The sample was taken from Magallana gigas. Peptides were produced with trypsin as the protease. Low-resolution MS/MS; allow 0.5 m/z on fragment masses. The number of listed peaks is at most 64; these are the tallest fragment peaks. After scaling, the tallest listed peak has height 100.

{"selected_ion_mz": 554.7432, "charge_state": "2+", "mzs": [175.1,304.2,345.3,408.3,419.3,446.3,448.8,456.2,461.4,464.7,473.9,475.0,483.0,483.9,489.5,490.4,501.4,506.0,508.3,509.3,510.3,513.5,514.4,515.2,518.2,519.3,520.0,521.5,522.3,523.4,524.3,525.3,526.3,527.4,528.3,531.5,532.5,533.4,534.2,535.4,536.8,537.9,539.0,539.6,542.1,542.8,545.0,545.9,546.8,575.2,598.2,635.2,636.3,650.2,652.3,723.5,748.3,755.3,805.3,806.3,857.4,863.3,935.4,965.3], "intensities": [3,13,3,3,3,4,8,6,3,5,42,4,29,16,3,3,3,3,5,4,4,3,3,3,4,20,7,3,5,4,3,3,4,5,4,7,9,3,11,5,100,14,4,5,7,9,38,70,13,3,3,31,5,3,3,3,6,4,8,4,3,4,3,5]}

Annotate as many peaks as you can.
- 175.1: y1+
- 304.2: y2+
- 419.3: y3+
- 534.2: y4+
- 635.2: y5+
- 748.3: y6+
- 863.3: y7+
- 483.0: y8++
- 575.2: b6+
- 805.3: b8+
- 473.9: y8-H2O++
- 456.2: b5-H2O+
- 545.9: p-H2O++
- 636.3: y5+ iso1
- 806.3: b8+ iso1

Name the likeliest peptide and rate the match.
GSTDITDDER 99%

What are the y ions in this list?
y1, y2, y3, y4, y5, y6, y7 and y8.

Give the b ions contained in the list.
b6 and b8.

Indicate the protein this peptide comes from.
UNC93-like protein MFSD11 (A0A8W8MJ10), residues 165 to 174 (other genes whose proteins hold it: 4).

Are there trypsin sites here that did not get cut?
There are none.